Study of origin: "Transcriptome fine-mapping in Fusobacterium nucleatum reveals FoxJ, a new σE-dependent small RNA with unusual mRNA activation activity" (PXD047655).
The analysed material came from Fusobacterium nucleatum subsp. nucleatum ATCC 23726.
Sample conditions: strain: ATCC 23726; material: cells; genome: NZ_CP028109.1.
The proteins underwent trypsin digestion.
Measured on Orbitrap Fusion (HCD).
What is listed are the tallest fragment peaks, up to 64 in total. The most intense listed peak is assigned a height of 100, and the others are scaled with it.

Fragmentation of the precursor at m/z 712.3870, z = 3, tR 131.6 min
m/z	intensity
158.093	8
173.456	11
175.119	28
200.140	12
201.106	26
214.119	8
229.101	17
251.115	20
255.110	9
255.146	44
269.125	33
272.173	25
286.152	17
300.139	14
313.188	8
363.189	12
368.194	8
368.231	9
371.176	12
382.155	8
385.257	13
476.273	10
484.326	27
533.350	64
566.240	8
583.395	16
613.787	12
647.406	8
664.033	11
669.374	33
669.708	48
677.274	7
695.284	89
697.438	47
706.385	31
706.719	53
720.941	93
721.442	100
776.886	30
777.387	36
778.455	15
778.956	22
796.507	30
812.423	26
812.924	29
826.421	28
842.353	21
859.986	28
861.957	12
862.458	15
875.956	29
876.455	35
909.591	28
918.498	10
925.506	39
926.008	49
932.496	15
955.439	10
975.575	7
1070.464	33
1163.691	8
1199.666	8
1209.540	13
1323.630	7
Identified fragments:
* 175.119 = y1
* 272.173 = y2
* 385.257 = y3
* 484.326 = y4
* 583.395 = y5
* 697.438 = y6
* 796.507 = y7
* 909.591 = y8
* 533.350 = y9(2+)
* 647.406 = y11(2+)
* 720.941 = y12(2+)
* 778.455 = y13(2+)
* 859.986 = y14(2+)
* 925.506 = y15(2+)
* 669.374 = y16(3+)
* 286.152 = b2
* 695.284 = b5
* 842.353 = b6
* 955.439 = b7
* 1070.464 = b8
* 613.787 = b9(2+)
* 776.886 = b12(2+)
* 826.421 = b13(2+)
* 875.956 = b14(2+)
* 932.496 = b15(2+)
* 158.093 = y1-17
* 255.146 = y2-17
* 368.231 = y3-17
* 1163.691 = y10-17
* 269.125 = b2-17
* 677.274 = b5-18
* 1209.540 = b9-17
* 706.385 = precursor-18(3+)
* 706.719 = precursor-17(3+)
* 214.119 = internal VN
* 313.188 = internal VNV
* 566.240 = internal RMYD
* 669.708 = y16(3+) iso1
* 721.442 = y12(2+) iso1
* 777.387 = b12(2+) iso1
* 778.956 = y13(2+) iso1
* 876.455 = b14(2+) iso1
* 926.008 = y15(2+) iso1
Peptide candidates:
1. ERMYDFLDRLVNVVLPR: high, 99%
Calculated mass: 2134.1357 Da; Error: +1.6 ppm; Matched intensity: 82%; Cleavages seen: 16 of 16; From protein: Large ribosomal subunit protein uL5 (rplE, Q8RIG8); Organism: Fusobacterium nucleatum